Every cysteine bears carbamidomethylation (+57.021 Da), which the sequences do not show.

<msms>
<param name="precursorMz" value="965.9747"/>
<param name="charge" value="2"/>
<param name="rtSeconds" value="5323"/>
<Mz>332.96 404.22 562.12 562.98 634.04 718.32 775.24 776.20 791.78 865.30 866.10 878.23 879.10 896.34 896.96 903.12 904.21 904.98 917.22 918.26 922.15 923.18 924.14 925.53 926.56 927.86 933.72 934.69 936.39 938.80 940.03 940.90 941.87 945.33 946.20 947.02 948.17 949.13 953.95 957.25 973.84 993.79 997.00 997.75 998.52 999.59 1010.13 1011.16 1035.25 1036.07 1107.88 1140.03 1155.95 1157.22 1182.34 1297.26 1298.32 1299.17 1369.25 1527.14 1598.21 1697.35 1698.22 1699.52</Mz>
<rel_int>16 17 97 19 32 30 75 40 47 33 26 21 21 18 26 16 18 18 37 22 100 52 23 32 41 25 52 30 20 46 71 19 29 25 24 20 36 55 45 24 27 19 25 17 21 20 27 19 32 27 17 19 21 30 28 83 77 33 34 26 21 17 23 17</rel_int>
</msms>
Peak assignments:
| m/z | ion |
|---|---|
| 332.96 | y3 |
| 404.22 | y4 |
| 562.12 | y6 |
| 718.32 | y8 |
| 775.24 | y9 |
| 922.15 | y10 |
| 1035.25 | y11 |
| 1182.34 | y12 |
| 1297.26 | y13 |
| 791.78 | y15++ |
| 865.30 | y16++ |
| 634.04 | b5 |
| 896.34 | b7 |
| 1369.25 | b12 |
| 1697.35 | b16 |
| 904.21 | y10-H2O |
| 878.23 | b7-H2O |
| 562.98 | y6 isotope |
| 776.20 | y9 isotope |
| 923.18 | y10 isotope |
| 1036.07 | y11 isotope |
| 1298.32 | y13 isotope |
Sequences that fit:
* SNFWVDFLM[Oxidation]GGVSAAVSK - very strong
Mods: oxidation on M9
Formula: C88H131N21O26S
Theoretical neutral mass: 1929.9295 Da
Bond coverage: 12 of 17
Neutral mass: 1929.935 Da
Order taken from the database: S1-N2, W4-V5, G11-V12, S13-A14, S17-K18

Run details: Digestion enzyme: trypsin. Which fragmentation method? CID. The fragment scans are low resolution (about ±0.5 m/z).